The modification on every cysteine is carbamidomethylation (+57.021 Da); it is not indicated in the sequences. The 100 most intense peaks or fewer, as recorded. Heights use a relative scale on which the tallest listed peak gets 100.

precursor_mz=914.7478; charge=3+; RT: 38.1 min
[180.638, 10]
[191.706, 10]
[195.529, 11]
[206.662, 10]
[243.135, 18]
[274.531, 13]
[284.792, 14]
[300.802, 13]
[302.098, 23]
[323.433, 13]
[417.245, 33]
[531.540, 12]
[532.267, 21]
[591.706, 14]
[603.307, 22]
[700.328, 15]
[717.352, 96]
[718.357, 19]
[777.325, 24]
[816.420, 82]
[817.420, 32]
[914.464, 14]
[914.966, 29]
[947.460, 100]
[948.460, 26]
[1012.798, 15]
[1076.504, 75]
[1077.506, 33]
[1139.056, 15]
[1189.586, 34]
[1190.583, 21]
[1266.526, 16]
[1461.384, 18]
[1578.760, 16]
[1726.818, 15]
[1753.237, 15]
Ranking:
- ADDAENQQGHVTSAELEMVNADLER (90%)
Modifications: none
Monoisotopic mass: 2741.2199 Da
Precursor error: +0.6 ppm
Cleavages seen: 10 of 24
Protein match: Protein CASP (CTHT_0067910, G0SGX5)
Location: 234-258
Measured neutral mass: 2741.222 Da
Ion assignments: 243.135: int EL, 302.098: b3, 417.245: y3, 532.267: y4, 603.307: y5, 700.328: y6-17, 717.352: y6, 718.357: y6 M+1, 777.325: b15^2+, 816.420: y7, 817.420: y7 M+1, 947.460: y8, 948.460: y8 M+1, 1076.504: y9, 1077.506: y9 M+1, 1189.586: y10, 1190.583: y10 M+1, 1266.526: b12

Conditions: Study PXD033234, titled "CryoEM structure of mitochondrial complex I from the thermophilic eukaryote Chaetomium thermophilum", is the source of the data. Biological source: Thermochaetoides thermophila. Digestion was done with trypsin. Instrument used: Orbitrap Fusion Lumos. Fragmentation used: HCD.